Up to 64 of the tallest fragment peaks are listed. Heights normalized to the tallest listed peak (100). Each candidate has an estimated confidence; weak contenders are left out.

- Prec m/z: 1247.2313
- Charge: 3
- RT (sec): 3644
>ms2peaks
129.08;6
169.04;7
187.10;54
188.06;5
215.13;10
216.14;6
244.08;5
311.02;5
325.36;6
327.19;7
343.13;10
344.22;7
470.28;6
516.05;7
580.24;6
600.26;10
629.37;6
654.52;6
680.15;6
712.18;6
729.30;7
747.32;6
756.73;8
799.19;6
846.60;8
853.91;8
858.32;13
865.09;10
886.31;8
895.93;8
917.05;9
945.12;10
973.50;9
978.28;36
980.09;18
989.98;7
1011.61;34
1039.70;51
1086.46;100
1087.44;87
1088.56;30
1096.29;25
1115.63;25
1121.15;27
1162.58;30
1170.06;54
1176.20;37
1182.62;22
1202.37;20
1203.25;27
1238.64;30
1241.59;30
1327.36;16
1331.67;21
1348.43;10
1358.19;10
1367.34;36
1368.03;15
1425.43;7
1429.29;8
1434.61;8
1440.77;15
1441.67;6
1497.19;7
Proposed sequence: TIQGSMELFAEEYYPSSDRNLQASHGSSEQYSK
Match confidence: 0.90
Modified residues: none
Chemical formula: C160H239N43O59S
Monoisotopic mass: 3738.6744 Da
Matched intensity: 33%
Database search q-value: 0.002
Protein: Methylcytosine dioxygenase TET2 (Tet2, Q4JK59)
Protein positions: 323-355
Protein's organism: Mus musculus
Interpreted peaks: 846.60 = y15^2+, 1039.70 = y19^2+, 1121.15 = y20^2+, 1202.37 = y21^2+, 1331.67 = y23^2+, 1367.34 = y24^2+, 1440.77 = y25^2+, 1497.19 = y26^2+, 1176.20 = y31^3+, 215.13 = b2, 343.13 = b3, 747.32 = b7, 129.08 = y1-H2O, 1358.19 = y24-H2O^2+, 470.28 = b5-NH3, 600.26 = b6-H2O, 729.30 = b7-H2O, 187.10 = a2, 1241.59 = precursor-H2O^3+

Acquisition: The material is from Mus musculus. Sample conditions: strain: TX1072 female embryonic stem cell line or derived clone; material: embryonic stem cell nuclear extract; extract: anti-FLAG immunoprecipitation, on-bead digest. Enzyme: trypsin. Spectra were recorded on Orbitrap Fusion using HCD fragmentation. MS2 resolution: low (0.5 m/z tolerance).